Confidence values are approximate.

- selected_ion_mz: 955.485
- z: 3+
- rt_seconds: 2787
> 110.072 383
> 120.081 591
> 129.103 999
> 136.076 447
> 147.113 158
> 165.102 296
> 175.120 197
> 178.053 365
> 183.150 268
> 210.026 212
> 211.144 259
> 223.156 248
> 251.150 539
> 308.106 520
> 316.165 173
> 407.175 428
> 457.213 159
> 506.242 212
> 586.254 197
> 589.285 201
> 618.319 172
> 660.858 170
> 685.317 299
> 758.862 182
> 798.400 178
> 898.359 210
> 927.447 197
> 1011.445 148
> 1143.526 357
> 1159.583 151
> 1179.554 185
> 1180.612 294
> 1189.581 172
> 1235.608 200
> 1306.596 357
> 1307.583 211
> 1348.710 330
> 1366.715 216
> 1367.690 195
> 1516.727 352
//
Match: FC(+57.02)VVINPYKNLPIYSEEIVEM(+15.99)YK
Conf.: high
Formula: C133H202N28O38S2
Explained intensity: 60%
Bond coverage: 13 of 22
Species: Homo sapiens
Precursor neutral mass: 2863.433 Da
Fragment assignments: 129.103: y1-H2O, 120.081: imm. F, 308.106: b2, 136.076: imm. Y, 407.175: b3, 1306.596: y10, 1143.526: y9, 1516.727: y12, 1348.710: b11, 685.317: y5, 183.150: internal LP-CO, 211.144: internal LP, 506.242: b4, 1235.608: b10, 586.254: y4, 927.447: y7, 758.862: y12++, 798.400: y6, 618.319: b10++, 457.213: y3, 147.113: y1

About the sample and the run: Source organism: Homo sapiens. Recorded for this sample: strain: HUVEC; material: endothelial cell lysate immunoprecipitate; treatment: untreated; time: 0 min; method: nanoLC-MS/MS Q Exactive, label-free DDA. Fragment ions were generated by HCD.